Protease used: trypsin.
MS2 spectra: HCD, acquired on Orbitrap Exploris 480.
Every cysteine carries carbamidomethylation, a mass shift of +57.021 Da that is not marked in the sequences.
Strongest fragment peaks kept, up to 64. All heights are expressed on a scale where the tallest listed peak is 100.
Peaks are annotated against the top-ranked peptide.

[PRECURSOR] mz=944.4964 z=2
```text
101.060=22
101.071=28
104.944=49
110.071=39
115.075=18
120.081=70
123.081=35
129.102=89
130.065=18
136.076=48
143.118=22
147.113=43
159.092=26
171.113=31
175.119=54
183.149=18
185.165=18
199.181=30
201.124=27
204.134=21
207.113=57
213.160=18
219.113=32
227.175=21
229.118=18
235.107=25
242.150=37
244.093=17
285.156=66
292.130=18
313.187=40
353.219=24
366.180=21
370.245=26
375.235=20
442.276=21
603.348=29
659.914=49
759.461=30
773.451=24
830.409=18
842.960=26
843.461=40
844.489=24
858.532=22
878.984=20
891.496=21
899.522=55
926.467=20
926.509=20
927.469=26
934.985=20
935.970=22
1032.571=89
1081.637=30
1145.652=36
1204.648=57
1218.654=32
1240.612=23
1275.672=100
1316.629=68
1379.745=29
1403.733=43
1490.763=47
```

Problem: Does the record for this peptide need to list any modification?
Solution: None to report.

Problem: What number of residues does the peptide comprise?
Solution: A total of 18 residues.

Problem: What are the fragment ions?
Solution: 101.071 (immonium Q); 143.118 (a2); 159.092 (immonium W); 171.113 (b2); 175.119 (y1); 242.150 (int AAV); 285.156 (b3); 375.235 (y3); 603.348 (y5); 773.451 (y7); 844.489 (y8); 1032.571 (y10); 1218.654 (y11); 1275.672 (y12); 1403.733 (y13); 1490.763 (y14)

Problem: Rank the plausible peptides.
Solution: IGNLSQGWSTAAVEVTVR (0.99)

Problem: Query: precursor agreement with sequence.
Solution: Computed m/z 944.4998, giving -3.6 ppm error.

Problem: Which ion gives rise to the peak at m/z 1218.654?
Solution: m/z 1218.654 is identified as y11, representing the last 11 residues (WSTAAVEVTVR), charge 1+.

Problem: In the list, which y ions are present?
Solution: y1, y3, y5, y7, y8, y10, y11, y12, y13 and y14.

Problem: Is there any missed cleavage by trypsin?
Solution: No missed sites.